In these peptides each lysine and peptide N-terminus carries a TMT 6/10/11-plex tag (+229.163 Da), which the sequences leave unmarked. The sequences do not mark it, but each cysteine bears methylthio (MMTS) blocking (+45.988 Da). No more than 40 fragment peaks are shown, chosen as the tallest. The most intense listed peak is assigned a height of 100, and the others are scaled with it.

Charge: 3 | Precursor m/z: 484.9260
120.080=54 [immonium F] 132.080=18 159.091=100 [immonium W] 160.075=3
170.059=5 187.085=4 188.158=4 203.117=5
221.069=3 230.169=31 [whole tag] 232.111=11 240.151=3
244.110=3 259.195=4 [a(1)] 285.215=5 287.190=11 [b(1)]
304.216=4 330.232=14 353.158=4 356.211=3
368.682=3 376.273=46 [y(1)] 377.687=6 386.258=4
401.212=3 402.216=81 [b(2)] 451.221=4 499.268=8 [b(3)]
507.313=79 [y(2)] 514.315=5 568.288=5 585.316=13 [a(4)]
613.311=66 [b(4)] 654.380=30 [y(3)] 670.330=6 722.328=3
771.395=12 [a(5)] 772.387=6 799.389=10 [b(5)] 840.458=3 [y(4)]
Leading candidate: GDPNWFMK
Estimated confidence: 0.99
Formula: C62[13C]8H103N13[15N]2O16S; Calculated monoisotopic mass: 1451.7637 Da; Intensity explained: 81%; Residues the ladder does not order: none

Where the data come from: The study's record names Mus musculus and Rattus norvegicus. Proteins were subjected to digestion with trypsin. Recorded on Q Exactive HF.